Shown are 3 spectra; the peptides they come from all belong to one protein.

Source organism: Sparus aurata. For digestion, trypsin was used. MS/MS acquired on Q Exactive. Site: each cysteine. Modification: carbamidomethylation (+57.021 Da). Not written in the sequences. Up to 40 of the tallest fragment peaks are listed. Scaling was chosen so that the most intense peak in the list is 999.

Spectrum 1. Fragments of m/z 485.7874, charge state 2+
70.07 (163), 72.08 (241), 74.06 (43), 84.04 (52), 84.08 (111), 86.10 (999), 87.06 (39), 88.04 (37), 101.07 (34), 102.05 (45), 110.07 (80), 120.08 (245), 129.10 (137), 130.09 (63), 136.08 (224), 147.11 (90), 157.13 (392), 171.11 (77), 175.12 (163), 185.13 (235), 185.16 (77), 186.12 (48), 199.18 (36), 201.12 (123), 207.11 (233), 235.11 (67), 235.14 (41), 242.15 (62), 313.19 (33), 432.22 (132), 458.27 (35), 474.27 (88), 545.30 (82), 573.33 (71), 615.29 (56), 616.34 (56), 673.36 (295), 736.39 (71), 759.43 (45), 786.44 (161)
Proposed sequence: AIIGALGAER - secure, 99%
Peak assignments: 175.12 = y1, 432.22 = y4, 545.30 = y5, 616.34 = y6, 673.36 = y7, 786.44 = y8, 185.13 = b2, 157.13 = a2, 171.11 = int. IG, 242.15 = int. IGA, 313.19 = int. ALGA, 84.04 = immonium E-18, 86.10 = immonium L/I, 102.05 = immonium E

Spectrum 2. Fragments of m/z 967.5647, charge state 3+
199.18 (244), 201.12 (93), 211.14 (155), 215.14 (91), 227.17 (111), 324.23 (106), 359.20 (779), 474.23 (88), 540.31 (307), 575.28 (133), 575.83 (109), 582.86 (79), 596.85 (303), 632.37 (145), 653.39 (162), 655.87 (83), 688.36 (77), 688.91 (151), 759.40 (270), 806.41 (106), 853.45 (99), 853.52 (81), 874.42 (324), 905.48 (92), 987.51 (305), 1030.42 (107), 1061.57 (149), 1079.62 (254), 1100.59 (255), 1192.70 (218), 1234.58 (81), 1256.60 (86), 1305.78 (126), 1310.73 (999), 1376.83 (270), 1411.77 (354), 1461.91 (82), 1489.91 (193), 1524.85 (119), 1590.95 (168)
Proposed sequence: LIGSVIRNPEILAITPILLDALTDPSR - secure, 99%
Peak assignments: 359.20 = y3, 474.23 = y4, 575.28 = y5, 688.36 = y6, 759.40 = y7, 874.42 = y8, 987.51 = y9, 1100.59 = y10, 1310.73 = y12, 655.87 = y12^2, 1411.77 = y13, 1524.85 = y14, 227.17 = b2, 853.52 = b8, 1079.62 = b10, 540.31 = b10^2, 1192.70 = b11, 596.85 = b11^2, 1305.78 = b12, 653.39 = b12^2, 1376.83 = b13, 688.91 = b13^2, 1489.91 = b14, 1590.95 = b15, 199.18 = a2, 1461.91 = a14, 211.14 = int. PI, 215.14 = int. IT, 324.23 = int. PIL

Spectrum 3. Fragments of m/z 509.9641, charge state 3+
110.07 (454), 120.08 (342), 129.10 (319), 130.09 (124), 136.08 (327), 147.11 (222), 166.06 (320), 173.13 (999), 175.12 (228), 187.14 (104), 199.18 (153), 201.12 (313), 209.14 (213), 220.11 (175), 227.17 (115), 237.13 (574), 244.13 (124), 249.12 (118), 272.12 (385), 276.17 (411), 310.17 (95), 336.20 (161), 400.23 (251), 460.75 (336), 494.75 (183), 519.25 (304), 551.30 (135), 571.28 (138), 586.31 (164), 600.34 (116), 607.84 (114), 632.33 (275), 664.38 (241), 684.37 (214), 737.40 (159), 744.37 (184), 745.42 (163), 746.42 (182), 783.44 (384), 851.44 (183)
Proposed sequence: TVLLLHNHTVPQR - secure, 99%
Peak assignments: 175.12 = y1, 400.23 = y3, 600.34 = y5, 737.40 = y6, 851.44 = y7, 494.75 = y8^2, 551.30 = y9^2, 607.84 = y10^2, 664.38 = y11^2, 201.12 = b2, 173.13 = a2, 110.07 = immonium H

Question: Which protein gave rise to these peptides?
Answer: GCN1 activator of EIF2AK4 (GCN1, A0A671VTA2).